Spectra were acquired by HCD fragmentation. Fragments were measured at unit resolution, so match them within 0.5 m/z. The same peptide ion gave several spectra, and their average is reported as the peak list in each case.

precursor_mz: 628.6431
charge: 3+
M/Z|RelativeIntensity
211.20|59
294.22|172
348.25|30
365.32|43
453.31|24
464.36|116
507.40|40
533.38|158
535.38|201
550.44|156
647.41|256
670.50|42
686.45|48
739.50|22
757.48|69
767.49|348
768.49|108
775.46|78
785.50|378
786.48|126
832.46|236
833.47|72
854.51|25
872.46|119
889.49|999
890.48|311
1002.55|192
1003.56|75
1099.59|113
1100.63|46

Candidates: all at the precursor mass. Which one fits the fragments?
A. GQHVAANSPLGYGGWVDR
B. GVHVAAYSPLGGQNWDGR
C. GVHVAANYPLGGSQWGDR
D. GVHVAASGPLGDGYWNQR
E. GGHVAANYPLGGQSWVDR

B, peptide GVHVAAYSPLGGQNWDGR. Matched b and y ion counts: 1 for A, 12 for B, 4 for C, 4 for D and 2 for E.

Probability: 99%
Identified fragments:
533.38,y4
647.41,y5
775.46,y6
832.46,y7
889.49,y8
1002.55,y9
1099.59,y10
550.44,y10++
294.22,b3
464.36,b5
535.38,b6
785.50,b8
872.46,y8-NH3
767.49,b8-H2O
365.32,a4
507.40,a6
670.50,a7
768.49,b8-H2O iso1
786.48,b8 iso1
833.47,y7 iso1
890.48,y8 iso1
1003.56,y9 iso1
1100.63,y10 iso1